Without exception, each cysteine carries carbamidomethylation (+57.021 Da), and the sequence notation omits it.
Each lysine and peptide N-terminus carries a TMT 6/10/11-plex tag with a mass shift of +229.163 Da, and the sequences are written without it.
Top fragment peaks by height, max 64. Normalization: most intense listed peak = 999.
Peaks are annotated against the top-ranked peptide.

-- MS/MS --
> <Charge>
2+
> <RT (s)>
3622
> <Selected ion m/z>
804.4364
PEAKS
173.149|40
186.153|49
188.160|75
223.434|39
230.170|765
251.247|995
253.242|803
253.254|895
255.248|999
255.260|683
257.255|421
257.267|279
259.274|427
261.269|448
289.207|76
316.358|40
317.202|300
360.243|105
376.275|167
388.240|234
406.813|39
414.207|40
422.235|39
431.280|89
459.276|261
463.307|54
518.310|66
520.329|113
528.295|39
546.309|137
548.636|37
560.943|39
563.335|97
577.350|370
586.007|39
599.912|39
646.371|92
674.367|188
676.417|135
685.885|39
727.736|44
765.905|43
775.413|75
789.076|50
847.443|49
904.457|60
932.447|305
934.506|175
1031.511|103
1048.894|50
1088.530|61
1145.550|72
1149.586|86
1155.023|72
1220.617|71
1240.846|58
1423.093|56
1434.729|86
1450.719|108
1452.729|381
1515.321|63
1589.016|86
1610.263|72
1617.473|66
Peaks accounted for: 230.17: intact tag; 289.21: a1; 317.20: b1; 360.24: a2; 376.28: y1; 388.24: b2; 431.28: a3; 459.28: b3; 463.31: y2; 518.31: a4; 520.33: y3; 528.30: b4-H2O; 546.31: b4; 577.35: y4; 646.37: a5; 674.37: b5; 676.42: y5; 904.46: a7; 932.45: b7; 934.51: y7; 1031.51: b8; 1088.53: b9; 1145.55: b10; 1149.59: y9; 1220.62: y10
ID: SAASQEEVGGSK - almost certain
Mods: only the fixed ones; Intensity explained: 34%; Cleavages seen: 10 of 11; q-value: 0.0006; Organism: Mytilus galloprovincialis

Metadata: The sample under study is from Mytilus galloprovincialis. Sample conditions: material: oocytes; multiplexed conditions: seawater control, DMSO 1.5 M, ethylene glycol 1.5 M, each cryoprotectant with flash freezing or monitored slow freezing; fraction: 2. The proteins underwent trypsin digestion. The mass spectrometer was LTQ Orbitrap Elite.